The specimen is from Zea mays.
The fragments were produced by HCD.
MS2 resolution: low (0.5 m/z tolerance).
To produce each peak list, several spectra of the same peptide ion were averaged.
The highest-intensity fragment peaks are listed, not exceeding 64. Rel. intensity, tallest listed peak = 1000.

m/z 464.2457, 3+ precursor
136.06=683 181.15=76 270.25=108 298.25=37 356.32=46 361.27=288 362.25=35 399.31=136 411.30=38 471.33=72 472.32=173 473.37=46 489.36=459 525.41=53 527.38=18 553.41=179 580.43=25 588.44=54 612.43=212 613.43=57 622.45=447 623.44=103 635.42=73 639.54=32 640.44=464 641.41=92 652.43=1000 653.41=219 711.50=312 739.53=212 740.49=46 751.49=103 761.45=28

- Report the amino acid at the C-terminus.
  That is arginine (R).

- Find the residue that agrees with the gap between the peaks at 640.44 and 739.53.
  A residue mass of 99.07, that of valine (V), matches the observed gap of 99.09.

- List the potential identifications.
  1) IREPGSVYQWR (0.99)

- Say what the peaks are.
  361.27 = y(2); 181.15 = y(2) 2+; 489.36 = y(3); 652.43 = y(4); 751.49 = y(5); 639.54 = y(10) 2+; 270.25 = b(2); 399.31 = b(3); 553.41 = b(5); 640.44 = b(6); 739.53 = b(7); 471.33 = y(3)-H2O; 472.32 = y(3)-NH3; 635.42 = y(4)-NH3; 622.45 = b(6)-H2O; 612.43 = a(6); 136.06 = immonium Y; 362.25 = y(2) M+1; 473.37 = y(3)-NH3 M+1; 623.44 = b(6)-H2O M+1; 641.41 = b(6) M+1; 653.41 = y(4) M+1; 740.49 = b(7) M+1

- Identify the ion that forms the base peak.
  The signal at m/z 652.43 corresponds to y(4), namely the last 4 residues (YQWR), charge 1+.